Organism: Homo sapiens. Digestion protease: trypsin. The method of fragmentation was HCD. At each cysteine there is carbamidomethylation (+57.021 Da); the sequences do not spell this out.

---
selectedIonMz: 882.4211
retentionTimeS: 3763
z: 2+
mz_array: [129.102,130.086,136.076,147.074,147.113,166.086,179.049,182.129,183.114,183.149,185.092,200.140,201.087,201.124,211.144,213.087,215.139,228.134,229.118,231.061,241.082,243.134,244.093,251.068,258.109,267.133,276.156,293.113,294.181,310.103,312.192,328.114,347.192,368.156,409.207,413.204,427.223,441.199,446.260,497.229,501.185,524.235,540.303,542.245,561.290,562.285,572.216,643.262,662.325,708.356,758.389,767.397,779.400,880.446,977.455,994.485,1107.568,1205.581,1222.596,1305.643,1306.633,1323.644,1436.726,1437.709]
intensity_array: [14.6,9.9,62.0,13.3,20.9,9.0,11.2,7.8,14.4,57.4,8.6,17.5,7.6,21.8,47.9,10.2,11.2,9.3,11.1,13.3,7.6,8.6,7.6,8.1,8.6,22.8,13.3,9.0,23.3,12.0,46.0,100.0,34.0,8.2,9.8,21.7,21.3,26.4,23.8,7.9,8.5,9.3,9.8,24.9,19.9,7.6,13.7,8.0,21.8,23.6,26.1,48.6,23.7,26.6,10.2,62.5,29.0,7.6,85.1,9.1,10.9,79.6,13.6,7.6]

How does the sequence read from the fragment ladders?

Precursor at m/z 882.4211 and 2+, hence neutral mass 1762.828 Da.

y ladder, read from the C-terminal end, beginning with water plus a proton (19.018):
y1 147.113: +128.095 = K
y2 276.156: +129.043 = E
y3 347.192: +71.036 = A
y4 446.260: +99.068 = V
y5 561.290: +115.030 = D
y6 708.356: +147.066 = F
y7 779.400: +71.044 = A
y8 880.446: +101.046 = T
y9 994.485: +114.039 = N
y10 1107.568: +113.083 = L/I
y11 1222.596: +115.028 = maybe D
y12 1323.644: +101.048 = T
y13 1436.726: +113.082 = L/I
From the end of the y ladder to the whole peptide (MH+): 327.11 = a gap of unknown composition

b ions: N-terminus first, starting mass one proton (1.007):
b2 231.061: +230.054 = maybe D + D
b3 328.114: +97.053 = P
b4 441.199: +113.085 = L/I
b5 542.245: +101.046 = T

That gives {230.054}PLT{115.028}LNTAFDVAEK; these steps do not settle the rest. Any L could be I.

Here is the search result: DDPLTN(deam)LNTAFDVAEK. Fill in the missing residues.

DD accounts for the 230.054 gap (calc. 230.054).
N(deam) accounts for the 115.028 gap (calc. 115.027).
Calculated mass 1762.826 Da; observed 1762.828 Da.

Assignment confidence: 99%
Ion assignments: 328.114 (b3+); 1222.596 (y11+); 1323.644 (y12+); 994.485 (y9+); 183.149 (internal-PL-CO); 767.397 (y14++); 211.144 (internal-PL); 312.192 (internal-PLT); 347.192 (y3+); 1107.568 (y10+); 880.446 (y8+); 441.199 (b4+); 758.389 (y14-H2O++); 542.245 (b5+); 446.260 (y4+); 779.400 (y7+); 708.356 (y6+); 294.181 (internal-PLT-H2O); 201.124 (internal-N(deam)L-CO); 662.325 (y12++); 413.204 (a4+); 427.223 (internal-DPLT); 147.113 (y1+); 561.290 (y5+); 200.140 (internal-LN-CO); 129.102 (y1-H2O+); 1436.726 (y13+); 231.061 (b2+); 276.156 (y2+); 310.103 (b3-H2O+); 215.139 (internal-LT); 229.118 (internal-N(deam)L); 213.087 (internal-DP); 977.455 (y9-NH3+); 130.086 (y1-NH3+); 540.303 (internal-PLTN(deam)L); 524.235 (b5-H2O+); 228.134 (internal-LN); 1305.643 (y12-H2O+); 185.092 (internal-DP-CO); 1205.581 (y11-NH3+); 201.087 (internal-AE)